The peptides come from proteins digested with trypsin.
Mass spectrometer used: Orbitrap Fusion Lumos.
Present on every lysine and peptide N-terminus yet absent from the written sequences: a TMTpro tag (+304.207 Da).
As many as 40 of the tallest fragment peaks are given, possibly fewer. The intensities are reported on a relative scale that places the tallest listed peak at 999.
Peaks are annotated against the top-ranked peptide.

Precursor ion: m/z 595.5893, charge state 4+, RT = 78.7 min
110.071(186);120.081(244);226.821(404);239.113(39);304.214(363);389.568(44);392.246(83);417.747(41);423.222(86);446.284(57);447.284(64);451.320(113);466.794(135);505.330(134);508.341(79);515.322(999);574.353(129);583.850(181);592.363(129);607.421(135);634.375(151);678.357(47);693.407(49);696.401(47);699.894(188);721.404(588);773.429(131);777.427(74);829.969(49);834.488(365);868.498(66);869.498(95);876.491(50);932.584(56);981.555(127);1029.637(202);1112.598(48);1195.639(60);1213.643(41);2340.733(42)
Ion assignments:
ion	m/z
imm(H)	110.07
imm(F)	120.08
TH internal	239.11
y2++	304.21
y7+++	389.57
b1	392.25
PPLD internal	423.22
y5++	466.79
b2	505.33
y6++	515.32
b3-H2O	574.35
y7++	583.85
b3	592.36
y2	607.42
y8++	634.38
a4	693.41
y9++	699.89
b4	721.40
y10++	773.43
y11++	829.97
b5	834.49
y5	932.58
b6	981.56
y6	1029.64
b7	1112.60
b8-H2O	1195.64
b8	1213.64
Putative peptide: SLSELFMTHPPLDKR (99%)
Modified residues: only the fixed ones
Chemical formula: C95[13C]14H177N23[15N]4O29S
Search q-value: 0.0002
Measured neutral mass: 2378.328 Da
Stretches of unproven order: P11-D13, K14-R15
Another precursor seems to contribute: NAMGVVLTGMGK (3+, m/z 596.01): y1 451.32, y2 508.34, b4 678.36, y4 696.40, b5 777.43, b6 876.49